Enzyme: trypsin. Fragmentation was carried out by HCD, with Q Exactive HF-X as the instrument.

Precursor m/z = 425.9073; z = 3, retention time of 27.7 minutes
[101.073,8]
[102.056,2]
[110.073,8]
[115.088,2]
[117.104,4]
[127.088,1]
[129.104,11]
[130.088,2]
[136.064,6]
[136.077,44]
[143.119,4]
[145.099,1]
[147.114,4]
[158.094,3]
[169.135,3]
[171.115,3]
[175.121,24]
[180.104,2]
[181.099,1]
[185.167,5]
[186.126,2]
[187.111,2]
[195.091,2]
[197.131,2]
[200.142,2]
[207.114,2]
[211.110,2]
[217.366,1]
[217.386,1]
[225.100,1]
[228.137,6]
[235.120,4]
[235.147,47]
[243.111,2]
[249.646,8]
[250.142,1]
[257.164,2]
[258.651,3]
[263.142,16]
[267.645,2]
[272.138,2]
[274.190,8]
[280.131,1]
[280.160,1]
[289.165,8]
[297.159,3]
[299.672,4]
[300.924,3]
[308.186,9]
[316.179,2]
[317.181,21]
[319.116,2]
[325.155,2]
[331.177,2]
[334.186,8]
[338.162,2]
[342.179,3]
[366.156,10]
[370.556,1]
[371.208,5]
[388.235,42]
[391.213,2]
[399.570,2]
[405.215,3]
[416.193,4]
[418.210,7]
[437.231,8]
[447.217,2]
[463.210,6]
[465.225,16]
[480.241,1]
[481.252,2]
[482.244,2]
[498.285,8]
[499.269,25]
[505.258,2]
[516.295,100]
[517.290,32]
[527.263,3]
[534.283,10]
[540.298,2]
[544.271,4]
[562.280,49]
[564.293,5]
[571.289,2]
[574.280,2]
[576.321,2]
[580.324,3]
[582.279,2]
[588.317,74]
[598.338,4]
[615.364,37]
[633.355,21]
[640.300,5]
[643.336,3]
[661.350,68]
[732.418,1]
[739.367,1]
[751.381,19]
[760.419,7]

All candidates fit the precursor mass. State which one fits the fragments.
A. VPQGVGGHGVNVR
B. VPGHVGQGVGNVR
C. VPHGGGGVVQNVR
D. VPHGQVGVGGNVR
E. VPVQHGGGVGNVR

Candidate C. b and y ion matches: 5 for A, 6 for B, 15 for C, 7 for D and 5 for E.

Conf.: firm
Fragment annotation:
* 101.073 = immonium Q
* 110.073 = immonium H
* 158.094 = y1-NH3
* 169.135 = a2
* 175.121 = y1
* 195.091 = int(HG)
* 197.131 = b2
* 200.142 = int(VQ-CO)
* 228.137 = int(VQ)
* 235.120 = int(PH)
* 243.111 = int(QN)
* 257.164 = y2-NH3
* 258.651 = y4^2
* 274.190 = y2
* 299.672 = y5-NH3^2
* 308.186 = y5^2
* 316.179 = b3-H2O
* 331.177 = b8^2
* 342.179 = int(VQN)
* 371.208 = y3-NH3
* 388.235 = y3
* 391.213 = b4
* 463.210 = int(PHGGGG)
* 498.285 = y4-H2O
* 499.269 = y4-NH3
* 505.258 = b6
* 516.295 = y4
* 534.283 = a7
* 540.298 = y11^2
* 544.271 = b7-H2O
* 562.280 = b7
* 598.338 = y5-NH3
* 615.364 = y5
* 633.355 = a8
* 643.336 = b8-H2O
* 661.350 = b8
* 760.419 = b9